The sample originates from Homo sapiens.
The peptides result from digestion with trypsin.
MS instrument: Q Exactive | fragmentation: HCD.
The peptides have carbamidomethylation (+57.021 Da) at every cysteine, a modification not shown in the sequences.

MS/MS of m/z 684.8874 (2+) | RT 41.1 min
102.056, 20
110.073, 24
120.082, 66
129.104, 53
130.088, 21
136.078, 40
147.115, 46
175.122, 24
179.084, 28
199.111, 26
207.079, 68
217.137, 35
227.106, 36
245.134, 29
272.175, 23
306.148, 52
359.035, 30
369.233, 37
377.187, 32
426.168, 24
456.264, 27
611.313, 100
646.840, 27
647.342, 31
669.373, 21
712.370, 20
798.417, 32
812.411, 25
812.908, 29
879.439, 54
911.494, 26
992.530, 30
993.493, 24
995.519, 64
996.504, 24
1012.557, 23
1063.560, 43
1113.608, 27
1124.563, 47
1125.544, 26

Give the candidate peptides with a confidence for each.
GVVTTLENVSPPR [99%]

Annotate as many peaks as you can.
175.122: y1
272.175: y2
369.233: y3
456.264: y4
669.373: y6
798.417: y7
911.494: y8
1012.557: y9
1113.608: y10
995.519: y9-NH3
129.104: a2
102.056: Imm-E

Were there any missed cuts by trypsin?
There are none.